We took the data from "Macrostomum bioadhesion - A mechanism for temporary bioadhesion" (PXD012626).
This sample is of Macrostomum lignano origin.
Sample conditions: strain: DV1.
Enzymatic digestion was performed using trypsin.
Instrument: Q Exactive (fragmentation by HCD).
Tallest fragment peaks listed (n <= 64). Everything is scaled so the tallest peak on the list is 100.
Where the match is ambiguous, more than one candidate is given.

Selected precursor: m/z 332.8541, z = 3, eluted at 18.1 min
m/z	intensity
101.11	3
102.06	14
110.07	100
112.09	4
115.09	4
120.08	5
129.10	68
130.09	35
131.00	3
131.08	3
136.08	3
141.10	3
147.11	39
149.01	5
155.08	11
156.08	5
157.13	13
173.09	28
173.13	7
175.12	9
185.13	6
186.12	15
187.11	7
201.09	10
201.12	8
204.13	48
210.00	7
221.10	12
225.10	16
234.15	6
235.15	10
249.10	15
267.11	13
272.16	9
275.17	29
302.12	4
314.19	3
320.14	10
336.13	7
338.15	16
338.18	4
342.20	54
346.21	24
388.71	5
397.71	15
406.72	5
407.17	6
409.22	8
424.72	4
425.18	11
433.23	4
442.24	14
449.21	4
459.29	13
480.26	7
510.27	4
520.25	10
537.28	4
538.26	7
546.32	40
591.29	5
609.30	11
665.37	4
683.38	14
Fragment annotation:
mz,ion
147.11,y1 +K
204.13,y2 +G
275.17,y3 +A
346.21,y4 +A
459.29,y5 +L
546.32,y6 +S
683.38,y7 +H
342.20,y7^2
406.72,y8^2 +E
442.24,y9^2 +A
185.13,b2 +IA
538.26,b5 +EHS
129.10,y1-18
130.09,y1-17
186.12,y2-18
187.11,y2-17
665.37,y7-18
397.71,y8-18^2
433.23,y9-18^2
520.25,b5-18
157.13,a2
510.27,a5
173.09,int. AE-28
173.13,int. SL-28
201.09,int. AE
201.12,int. SL
225.10,int. HS
249.10,int. EH-18
267.11,int. EH
272.16,int. SLA
320.14,int. AEH-18
338.15,int. AEH
338.18,int. HSL
409.22,int. HSLA
425.18,int. AEHS
101.11,K immonium
102.06,E immonium
110.07,H immonium
Best candidate: IAEHSLAAGK (confidence 0.99)
Modified residues: none | Formula: C43H73N13O14 | Theoretical neutral mass: 995.5400 Da | Intensity explained: 83% | Observed mass: 995.540 Da